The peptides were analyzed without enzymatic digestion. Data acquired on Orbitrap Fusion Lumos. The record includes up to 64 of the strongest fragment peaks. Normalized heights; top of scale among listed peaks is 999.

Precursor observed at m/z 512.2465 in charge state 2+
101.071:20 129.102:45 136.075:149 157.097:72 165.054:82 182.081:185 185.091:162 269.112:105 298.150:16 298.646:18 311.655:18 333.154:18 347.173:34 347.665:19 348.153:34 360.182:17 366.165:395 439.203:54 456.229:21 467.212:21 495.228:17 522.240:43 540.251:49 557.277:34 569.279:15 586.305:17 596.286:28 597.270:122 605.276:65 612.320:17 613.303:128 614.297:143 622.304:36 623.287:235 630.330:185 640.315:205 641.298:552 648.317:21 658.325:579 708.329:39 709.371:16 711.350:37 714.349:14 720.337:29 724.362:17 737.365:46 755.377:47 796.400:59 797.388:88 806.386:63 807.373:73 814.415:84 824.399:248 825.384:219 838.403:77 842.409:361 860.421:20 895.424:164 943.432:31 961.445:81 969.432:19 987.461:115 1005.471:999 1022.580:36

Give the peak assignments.
182.081 (y1 +Y), 269.112 (y2 +S), 366.165 (y3 +P), 467.212 (y4 +T), 724.362 (y6 +RT), 838.403 (y7 +N), 895.424 (y8 +G), 456.229 (b4), 557.277 (b5 +T), 658.325 (b6 +T), 755.377 (b7 +P), 842.409 (b8 +S), 348.153 (y3-H2O), 439.203 (b4-NH3), 540.251 (b5-NH3), 640.315 (b6-H2O), 641.298 (b6-NH3), 737.365 (b7-H2O), 824.399 (b8-H2O), 825.384 (b8-NH3), 101.071 (a1), 630.330 (a6), 814.415 (a8), 157.097 (internal PS-CO), 185.091 (internal PS), 136.075 (immonium Y)

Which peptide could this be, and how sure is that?
* QGNRTTPSY (99%)

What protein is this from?
Heat shock-related 70 kDa protein 2 (HSPA2, P54652, Homo sapiens), residues 34 to 42; number of other genes with the same peptide: 5.

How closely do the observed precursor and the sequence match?
Taking 512.2463 as the calculated m/z, the error equals +0.3 ppm.

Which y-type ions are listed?
y1, y2, y3, y4, y6, y7 and y8.